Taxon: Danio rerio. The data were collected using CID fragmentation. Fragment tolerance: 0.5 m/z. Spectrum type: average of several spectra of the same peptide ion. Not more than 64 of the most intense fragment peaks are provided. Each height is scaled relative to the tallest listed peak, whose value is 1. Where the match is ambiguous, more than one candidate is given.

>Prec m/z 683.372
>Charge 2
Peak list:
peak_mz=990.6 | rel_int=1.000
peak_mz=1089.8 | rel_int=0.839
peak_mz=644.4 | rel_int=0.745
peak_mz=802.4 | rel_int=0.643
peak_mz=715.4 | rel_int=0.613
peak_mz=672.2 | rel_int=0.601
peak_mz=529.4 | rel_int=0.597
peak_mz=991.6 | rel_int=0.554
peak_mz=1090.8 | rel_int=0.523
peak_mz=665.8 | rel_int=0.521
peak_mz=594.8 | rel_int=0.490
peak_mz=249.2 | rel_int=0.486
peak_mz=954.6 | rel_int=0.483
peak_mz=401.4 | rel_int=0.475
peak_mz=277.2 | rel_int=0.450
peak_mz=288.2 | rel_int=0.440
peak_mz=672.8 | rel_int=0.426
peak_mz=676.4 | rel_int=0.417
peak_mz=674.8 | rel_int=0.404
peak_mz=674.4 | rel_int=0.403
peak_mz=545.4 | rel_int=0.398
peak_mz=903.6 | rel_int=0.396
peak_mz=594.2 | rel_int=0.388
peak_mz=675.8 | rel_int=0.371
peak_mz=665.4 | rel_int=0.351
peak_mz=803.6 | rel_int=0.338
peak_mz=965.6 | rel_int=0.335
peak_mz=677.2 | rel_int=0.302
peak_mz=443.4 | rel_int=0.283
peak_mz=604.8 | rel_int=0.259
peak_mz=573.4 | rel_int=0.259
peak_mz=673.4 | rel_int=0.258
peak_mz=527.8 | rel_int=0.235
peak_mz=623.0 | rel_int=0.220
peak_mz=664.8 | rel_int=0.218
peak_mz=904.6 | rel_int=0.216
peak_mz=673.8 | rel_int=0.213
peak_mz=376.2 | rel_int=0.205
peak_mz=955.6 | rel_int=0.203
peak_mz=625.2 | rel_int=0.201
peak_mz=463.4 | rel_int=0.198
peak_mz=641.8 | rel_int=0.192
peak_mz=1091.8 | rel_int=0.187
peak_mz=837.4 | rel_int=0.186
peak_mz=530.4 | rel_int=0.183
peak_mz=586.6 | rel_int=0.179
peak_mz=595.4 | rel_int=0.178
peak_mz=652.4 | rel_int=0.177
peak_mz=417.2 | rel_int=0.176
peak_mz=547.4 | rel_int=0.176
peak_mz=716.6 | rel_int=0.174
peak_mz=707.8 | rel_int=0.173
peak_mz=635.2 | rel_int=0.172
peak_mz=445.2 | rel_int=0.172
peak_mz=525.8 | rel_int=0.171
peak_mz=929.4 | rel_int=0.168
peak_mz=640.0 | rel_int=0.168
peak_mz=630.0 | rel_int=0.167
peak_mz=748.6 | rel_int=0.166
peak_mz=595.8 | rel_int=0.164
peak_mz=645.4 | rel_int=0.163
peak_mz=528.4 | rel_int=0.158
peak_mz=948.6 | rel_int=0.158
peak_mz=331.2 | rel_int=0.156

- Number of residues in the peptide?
  The peptide is 13 residues long.

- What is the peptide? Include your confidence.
  YIVSTSADGAILR (prob. 99%)

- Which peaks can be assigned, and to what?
  y10 990.6; y11 1089.8; y6 644.4; y8 802.4; y7 715.4; y5 529.4; y10 isotope 991.6; y11 isotope 1090.8; a2 249.2; y3 401.4; b2 277.2; y2 288.2; prec-H2O^2+ 674.8; y11^2+ 545.4; y9 903.6; y8 isotope 803.6; b10 965.6; y9 isotope 904.6; b3 376.2; b4 463.4; b8 837.4; y5 isotope 530.4; y7 isotope 716.6; b4-H2O 445.2; y6 isotope 645.4